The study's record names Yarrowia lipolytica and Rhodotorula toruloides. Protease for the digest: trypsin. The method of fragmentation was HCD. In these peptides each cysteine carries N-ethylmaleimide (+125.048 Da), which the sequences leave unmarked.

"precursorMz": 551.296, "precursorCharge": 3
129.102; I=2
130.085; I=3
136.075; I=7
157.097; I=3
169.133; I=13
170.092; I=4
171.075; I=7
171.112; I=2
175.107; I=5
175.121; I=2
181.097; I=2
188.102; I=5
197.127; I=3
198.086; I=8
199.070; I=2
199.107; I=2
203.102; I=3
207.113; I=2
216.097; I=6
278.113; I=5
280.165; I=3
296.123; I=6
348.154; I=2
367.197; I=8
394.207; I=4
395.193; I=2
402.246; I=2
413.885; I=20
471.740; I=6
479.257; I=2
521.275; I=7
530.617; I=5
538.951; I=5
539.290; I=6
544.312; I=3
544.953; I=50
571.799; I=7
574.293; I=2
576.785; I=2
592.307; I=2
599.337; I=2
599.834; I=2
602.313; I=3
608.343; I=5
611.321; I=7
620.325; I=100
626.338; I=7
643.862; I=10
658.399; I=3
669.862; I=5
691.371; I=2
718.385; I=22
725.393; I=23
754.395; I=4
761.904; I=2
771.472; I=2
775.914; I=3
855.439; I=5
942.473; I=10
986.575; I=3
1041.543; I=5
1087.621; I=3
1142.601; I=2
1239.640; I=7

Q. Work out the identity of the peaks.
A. 658.399 [y5]; 986.575 [y8]; 1087.621 [y9]; 544.312 [y9 2+]; 608.343 [y10 2+]; 643.862 [y11 2+]; 725.393 [y12 2+]; 775.914 [y13 2+]; 203.102 [b2]; 129.102 [y1-H2O]; 130.085 [y1-NH3]; 599.337 [y10-H2O 2+]; 599.834 [y10-NH3 2+]; 348.154 [b3-H2O]; 175.107 [a2]; 136.075 [imm(Y)]

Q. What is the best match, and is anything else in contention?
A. TTYAQTSQINQIRK
P(correct): 0.99
Probable co-eluting peptide: QSPVPTVSTQSHQVR, charge 3, m/z 550.96; its peaks: 216.097 [b2]; 402.246 [y3]; 626.338 [y5]; 754.395 [y6]; 855.439 [y7]; 942.473 [y8]; 1041.543 [y9]; 1239.640 [y11]